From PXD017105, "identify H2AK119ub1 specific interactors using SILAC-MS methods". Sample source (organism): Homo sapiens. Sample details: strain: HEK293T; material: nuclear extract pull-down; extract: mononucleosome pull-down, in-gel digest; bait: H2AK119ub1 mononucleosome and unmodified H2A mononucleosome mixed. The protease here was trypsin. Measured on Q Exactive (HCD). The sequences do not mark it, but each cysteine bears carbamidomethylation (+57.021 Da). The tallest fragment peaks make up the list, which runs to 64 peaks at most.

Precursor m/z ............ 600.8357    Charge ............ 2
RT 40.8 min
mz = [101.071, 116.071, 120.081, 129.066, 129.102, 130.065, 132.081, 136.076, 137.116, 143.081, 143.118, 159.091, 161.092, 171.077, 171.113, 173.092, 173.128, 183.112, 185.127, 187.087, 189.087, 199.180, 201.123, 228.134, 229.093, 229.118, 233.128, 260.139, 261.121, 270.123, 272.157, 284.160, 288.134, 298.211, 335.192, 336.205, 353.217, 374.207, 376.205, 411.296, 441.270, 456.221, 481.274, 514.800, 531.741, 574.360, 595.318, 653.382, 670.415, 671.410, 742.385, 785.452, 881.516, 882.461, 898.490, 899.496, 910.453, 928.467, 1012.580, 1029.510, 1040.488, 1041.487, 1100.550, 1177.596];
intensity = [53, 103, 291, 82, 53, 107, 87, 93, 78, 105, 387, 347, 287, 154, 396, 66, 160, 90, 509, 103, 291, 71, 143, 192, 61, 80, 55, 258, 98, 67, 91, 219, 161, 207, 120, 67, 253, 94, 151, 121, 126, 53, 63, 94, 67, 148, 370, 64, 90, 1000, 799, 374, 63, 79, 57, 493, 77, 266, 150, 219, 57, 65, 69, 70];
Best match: TSLNNPYIIR(+10.01), 99%
Mods: a heavy SILAC label on R10; Formula: C47[13C]6H87N11[15N]4O16; Calculated mass: 1199.6538 Da; Cleavages seen: 8 of 9; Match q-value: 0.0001
Ions assigned: imm. Y at 136.076, a2 at 161.092, b2-H2O at 171.077, y1 at 185.127, b2 at 189.087, b3-H2O at 284.160, y2 at 298.211, y5++ at 336.205, int(PYI) at 374.207, y3 at 411.296, y4 at 574.360, y5 at 671.410, y6 at 785.452, y7-NH3 at 882.461, y7 at 899.496, y8 at 1012.580